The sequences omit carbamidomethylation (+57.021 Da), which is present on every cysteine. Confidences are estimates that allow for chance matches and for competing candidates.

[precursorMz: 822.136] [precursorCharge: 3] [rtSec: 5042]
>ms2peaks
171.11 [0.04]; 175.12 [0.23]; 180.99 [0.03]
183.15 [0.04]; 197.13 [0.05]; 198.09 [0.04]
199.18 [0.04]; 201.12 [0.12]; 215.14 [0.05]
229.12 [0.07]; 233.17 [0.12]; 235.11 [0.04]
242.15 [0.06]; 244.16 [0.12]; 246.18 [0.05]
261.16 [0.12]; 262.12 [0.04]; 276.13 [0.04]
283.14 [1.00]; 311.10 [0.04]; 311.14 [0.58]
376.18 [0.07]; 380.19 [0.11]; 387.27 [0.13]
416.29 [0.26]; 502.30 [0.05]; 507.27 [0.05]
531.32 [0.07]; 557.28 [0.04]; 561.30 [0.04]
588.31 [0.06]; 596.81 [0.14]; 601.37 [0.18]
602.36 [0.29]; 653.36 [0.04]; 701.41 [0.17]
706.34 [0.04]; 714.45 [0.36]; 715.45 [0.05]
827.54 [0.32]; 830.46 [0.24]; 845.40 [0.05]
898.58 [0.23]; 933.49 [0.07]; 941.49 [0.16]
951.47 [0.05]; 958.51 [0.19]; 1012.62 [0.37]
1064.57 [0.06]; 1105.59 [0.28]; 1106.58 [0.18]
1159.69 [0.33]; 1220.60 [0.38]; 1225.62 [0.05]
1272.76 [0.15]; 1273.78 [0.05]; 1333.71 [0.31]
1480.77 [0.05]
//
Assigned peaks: 175.12 = y1; 387.27 = y3; 502.30 = y4; 601.37 = y5; 714.45 = y6; 827.54 = y7; 898.58 = y8; 1012.62 = y9; 1159.69 = y10; 1272.76 = y11; 380.19 = b3; 1064.57 = b9; 596.81 = b10^2; 653.36 = b11^2; 933.49 = b8-18; 588.31 = b10-17^2; 215.14 = a2
Match: ELHKKDEAIQLFNALLVDLVR (99%)
Modifications: none
Molecular formula: C112H186N30O32
Explained intensity: 33%
Observed mass: 2463.386 Da
Residues the ladder does not order: E1-H3, K4-I9, L19-V20

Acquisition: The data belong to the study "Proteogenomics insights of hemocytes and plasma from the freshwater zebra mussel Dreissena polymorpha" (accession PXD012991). The sample was taken from Dreissena polymorpha. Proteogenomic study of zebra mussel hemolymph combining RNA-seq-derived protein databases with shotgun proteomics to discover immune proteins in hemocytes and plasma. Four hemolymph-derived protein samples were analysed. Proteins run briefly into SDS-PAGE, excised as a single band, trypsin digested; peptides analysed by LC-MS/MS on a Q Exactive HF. Protease used: trypsin.